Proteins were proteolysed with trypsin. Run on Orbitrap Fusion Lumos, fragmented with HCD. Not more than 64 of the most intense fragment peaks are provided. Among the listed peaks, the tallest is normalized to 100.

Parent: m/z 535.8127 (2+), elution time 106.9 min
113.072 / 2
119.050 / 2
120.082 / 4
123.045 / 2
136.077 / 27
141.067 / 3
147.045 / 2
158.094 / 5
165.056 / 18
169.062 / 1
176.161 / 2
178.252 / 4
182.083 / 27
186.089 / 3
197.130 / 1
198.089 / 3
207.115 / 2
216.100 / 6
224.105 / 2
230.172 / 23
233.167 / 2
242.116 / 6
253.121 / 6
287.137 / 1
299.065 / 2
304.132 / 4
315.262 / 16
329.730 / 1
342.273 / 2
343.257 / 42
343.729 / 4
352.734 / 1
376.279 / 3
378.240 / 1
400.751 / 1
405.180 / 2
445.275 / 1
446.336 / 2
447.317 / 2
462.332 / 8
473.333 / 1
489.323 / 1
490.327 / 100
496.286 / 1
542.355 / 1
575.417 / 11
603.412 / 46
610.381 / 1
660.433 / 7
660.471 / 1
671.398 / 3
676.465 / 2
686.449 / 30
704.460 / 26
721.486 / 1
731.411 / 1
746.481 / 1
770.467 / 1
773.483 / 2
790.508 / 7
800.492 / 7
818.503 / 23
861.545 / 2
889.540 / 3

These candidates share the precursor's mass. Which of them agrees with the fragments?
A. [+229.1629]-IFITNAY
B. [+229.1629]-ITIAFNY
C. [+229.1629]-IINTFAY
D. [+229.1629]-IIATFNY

A.

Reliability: almost certain
Peaks accounted for:
y1	182.083
y2	253.121
b1	343.257
b2	490.327
b3	603.412
b4	704.460
b5	818.503
b6	889.540
b4-18	686.449
b5-18	800.492
a1	315.262
a2	462.332
a3	575.417
a4	676.465
a5	790.508
a6	861.545
internal-NA-28	158.094
internal-NA	186.089
internal-TN-18	198.089
internal-TN	216.100
internal-TNA	287.137
F immonium	120.082
Y immonium	136.077
cleaved tag	230.172